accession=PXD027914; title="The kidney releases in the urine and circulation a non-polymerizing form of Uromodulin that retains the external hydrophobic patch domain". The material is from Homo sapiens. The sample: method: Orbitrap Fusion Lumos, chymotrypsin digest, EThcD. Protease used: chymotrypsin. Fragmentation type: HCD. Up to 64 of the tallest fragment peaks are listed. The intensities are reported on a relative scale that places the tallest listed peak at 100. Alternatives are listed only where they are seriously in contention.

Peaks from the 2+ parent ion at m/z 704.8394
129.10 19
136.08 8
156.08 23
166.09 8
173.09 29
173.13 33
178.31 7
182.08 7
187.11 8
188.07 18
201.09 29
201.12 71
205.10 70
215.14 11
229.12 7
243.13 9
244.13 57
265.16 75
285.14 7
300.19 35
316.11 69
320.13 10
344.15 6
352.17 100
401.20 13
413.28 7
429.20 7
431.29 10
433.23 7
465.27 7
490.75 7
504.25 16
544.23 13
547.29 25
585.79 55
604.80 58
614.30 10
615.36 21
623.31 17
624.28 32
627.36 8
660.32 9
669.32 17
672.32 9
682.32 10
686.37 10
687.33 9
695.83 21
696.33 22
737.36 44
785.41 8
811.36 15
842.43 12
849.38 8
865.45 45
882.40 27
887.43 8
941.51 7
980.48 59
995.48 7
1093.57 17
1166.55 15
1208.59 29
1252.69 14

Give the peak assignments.
201.12 is internal-DL-CO; 316.11 is b3+; 980.48 is y8+; 604.80 is y10++; 244.13 is internal-DK; 585.79 is b10++; 865.45 is y7+; 737.36 is y6+; 624.28 is y5+; 201.09 is b2+; 1208.59 is y10+; 173.09 is a2+; 547.29 is y9++; 696.33 is precursor-NH3++; 695.83 is precursor-H2O++; 1093.57 is y9+; 669.32 is y11++; 544.23 is b5+; 401.20 is a4+; 614.30 is b11++; 672.32 is b6+; 660.32 is y11-H2O++; 785.41 is b7+; 136.08 is immonium Y; 433.23 is y7++; 941.51 is b8+; 182.08 is y1+; 429.20 is b4+; 229.12 is internal-DL; 490.75 is y8++; 344.15 is internal-DLD

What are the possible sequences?
1) AEDLDKLRNDGY (firm)

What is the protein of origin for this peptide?
Glutathione S-transferase A1 (GSTA1, P08263), residues 38 to 49; the same sequence is also encoded elsewhere (other genes: 1).

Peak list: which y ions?
y1, y5, y6, y7, y8, y9, y10 and y11.